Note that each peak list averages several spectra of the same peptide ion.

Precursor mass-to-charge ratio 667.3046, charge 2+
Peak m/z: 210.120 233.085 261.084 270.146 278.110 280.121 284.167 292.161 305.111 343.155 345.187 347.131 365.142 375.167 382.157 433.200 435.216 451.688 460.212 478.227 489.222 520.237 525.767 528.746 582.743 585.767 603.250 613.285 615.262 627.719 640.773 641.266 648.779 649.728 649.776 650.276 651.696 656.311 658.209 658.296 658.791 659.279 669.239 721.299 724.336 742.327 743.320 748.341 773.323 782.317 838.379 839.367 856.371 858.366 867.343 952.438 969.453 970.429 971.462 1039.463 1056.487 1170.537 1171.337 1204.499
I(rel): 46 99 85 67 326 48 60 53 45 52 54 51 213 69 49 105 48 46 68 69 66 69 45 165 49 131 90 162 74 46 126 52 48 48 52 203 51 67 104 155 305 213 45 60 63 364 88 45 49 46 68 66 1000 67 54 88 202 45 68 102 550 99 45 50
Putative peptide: YNSINEAEEHK
Confidence: 0.99
Other contenders: none found
Modifications: none
Monoisotopic mass: 1332.5946 Da
Bond coverage: 7 of 10
Ion assignments: b2-NH3 261.084, b2 278.110, y2 284.167, b3-H2O 347.131, b3 365.142, b4-H2O 460.212, b4 478.227, y9-NH3 2+ 520.237, y9 2+ 528.746, y10 2+ 585.767, y5 613.285, precursor-H2O 2+ 658.296, precursor-NH3 2+ 658.791, b6 721.299, y6 742.327, y6 iso1 743.320, y7 856.371, y8-NH3 952.438, y8 969.453, y9-NH3 1039.463, y9 1056.487, y10 1170.537

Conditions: Sample source (organism): Zea mays. The spectra were recorded with CID fragmentation.